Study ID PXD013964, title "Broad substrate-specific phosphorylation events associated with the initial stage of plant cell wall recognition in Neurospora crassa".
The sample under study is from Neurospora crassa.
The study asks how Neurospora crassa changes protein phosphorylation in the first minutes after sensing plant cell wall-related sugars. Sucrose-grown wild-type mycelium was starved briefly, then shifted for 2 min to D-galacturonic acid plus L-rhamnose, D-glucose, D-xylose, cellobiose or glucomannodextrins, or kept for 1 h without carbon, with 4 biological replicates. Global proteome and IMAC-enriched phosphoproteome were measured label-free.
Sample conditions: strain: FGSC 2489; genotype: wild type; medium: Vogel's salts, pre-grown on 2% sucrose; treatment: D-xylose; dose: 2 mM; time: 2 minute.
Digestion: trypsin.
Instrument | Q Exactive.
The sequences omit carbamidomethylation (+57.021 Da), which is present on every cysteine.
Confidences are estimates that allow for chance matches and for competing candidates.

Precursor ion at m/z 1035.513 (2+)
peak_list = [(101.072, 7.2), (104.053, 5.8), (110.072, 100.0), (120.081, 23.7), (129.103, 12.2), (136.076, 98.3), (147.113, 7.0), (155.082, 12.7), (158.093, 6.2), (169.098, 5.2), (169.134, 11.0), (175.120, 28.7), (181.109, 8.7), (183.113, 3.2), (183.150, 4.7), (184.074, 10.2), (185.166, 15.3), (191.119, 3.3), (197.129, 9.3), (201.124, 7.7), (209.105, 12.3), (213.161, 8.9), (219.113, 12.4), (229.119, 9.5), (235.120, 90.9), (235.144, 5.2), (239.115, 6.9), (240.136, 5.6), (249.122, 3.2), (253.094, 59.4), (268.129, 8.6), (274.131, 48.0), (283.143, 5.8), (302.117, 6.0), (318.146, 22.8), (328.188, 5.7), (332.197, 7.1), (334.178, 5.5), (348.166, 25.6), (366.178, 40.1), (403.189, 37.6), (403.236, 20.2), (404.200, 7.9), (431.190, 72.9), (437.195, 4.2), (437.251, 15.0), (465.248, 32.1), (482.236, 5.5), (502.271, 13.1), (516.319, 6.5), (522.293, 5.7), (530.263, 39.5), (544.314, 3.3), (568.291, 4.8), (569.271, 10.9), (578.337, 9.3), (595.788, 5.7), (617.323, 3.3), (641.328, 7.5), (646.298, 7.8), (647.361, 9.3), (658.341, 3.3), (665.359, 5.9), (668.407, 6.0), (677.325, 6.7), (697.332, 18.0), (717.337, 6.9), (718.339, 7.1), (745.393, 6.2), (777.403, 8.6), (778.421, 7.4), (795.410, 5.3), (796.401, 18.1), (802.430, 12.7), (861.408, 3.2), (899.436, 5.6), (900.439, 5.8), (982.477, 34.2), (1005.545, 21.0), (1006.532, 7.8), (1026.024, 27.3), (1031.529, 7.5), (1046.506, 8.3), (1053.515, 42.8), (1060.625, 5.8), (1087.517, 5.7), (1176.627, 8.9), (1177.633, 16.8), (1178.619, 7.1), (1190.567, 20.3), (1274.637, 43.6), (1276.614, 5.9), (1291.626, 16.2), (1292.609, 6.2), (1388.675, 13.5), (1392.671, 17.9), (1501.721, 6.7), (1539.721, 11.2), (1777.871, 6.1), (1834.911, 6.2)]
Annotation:
| m/z | ion |
|---|---|
| 101.072 | imm Q |
| 110.072 | imm H |
| 120.081 | imm F |
| 136.076 | imm Y |
| 158.093 | y1-NH3 |
| 175.120 | y1 |
| 235.120 | b2 |
| 274.131 | b3-H2O |
| 318.146 | internal-PGY |
| 334.178 | internal-GYL |
| 403.236 | y3 |
| 437.195 | b4-H2O |
| 530.263 | internal-PGDLF |
| 544.314 | internal-PGYLL |
| 568.291 | b5 |
| 617.323 | y5 |
| 745.393 | y6 |
| 777.403 | b7-H2O |
| 795.410 | b7 |
| 1005.545 | y8 |
| 1026.024 | parent-H2O 2+ |
| 1046.506 | b10-H2O |
| 1274.637 | y11 |
| 1388.675 | y12 |
| 1834.911 | y16 |
Candidates: {"HPGYLLNPGDLFQVDVER selected as M+1": 0.60, "HPGYLLN[Deamidated]PGDLFQVDVER": 0.05, "other": 0.35}